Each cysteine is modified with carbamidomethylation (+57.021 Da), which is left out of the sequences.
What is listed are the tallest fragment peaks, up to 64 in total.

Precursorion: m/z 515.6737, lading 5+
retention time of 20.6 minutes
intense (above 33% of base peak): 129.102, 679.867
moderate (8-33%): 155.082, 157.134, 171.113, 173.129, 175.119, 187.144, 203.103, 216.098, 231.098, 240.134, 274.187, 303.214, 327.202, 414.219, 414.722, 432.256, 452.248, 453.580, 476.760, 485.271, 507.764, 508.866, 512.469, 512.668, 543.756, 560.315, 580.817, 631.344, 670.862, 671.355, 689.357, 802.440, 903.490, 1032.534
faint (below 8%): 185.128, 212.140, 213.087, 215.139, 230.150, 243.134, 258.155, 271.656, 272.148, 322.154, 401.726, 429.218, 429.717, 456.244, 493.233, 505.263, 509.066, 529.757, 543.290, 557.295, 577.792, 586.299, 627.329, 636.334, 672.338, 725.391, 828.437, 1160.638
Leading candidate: [Carbamyl]-KTETQEKNTLPTKETIEQEKR - highly likely, 90% / KTETQEK[Carbamyl]NTLPTKETIEQEKR - less likely, 5%
The peaks do not settle the modification site.
PTMs: carbamylation on the N-terminus
Calculated monoisotopic mass: 2573.3297 Da
Share of listed intensity explained: 55%
From protein: Thymosin beta-10 (TMSB10, P63313)
Location: 20-40
Protein's organism: Homo sapiens
Observed mass: 2573.332 Da
Fragment ions (first sequence): y1 (175.119) | internal-TL-CO (187.144) | internal-TE-CO (203.103) | internal-TK-H2O (212.140) | internal-TE-H2O (213.087) | internal-TL (215.139) | internal-NT (216.098) | internal-TK (230.150) | internal-TE (231.098) | internal-IE (243.134) | y4-H2O++ (271.656) | y4-NH3++ (272.148) | y2 (303.214) | internal-PTK (327.202) | y6++ (401.726) | y3 (432.256) | y7++ (452.248) | y11+++ (453.580) | internal-PTKE (456.244) | b8-NH3++ (493.233) | y8-H2O++ (507.764) | y4-NH3 (543.290) | b9-NH3++ (543.756) | internal-PTKET (557.295) | y4 (560.315) | y9++ (580.817) | y10++ (631.344) | y11-H2O++ (670.862) | y11++ (679.867) | y5 (689.357) | y6 (802.440) | y7 (903.490) | y8 (1032.534)

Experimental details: Biological source: Homo sapiens. Recorded for this sample: clinical group: histologically normal; time: fetal; material: heart; extract: basic reversed-phase peptide fractionation; method: basic reversed-phase fractionation, LTQ Orbitrap Elite; fraction: 02. Digested with trypsin. Peptide fragmentation: HCD.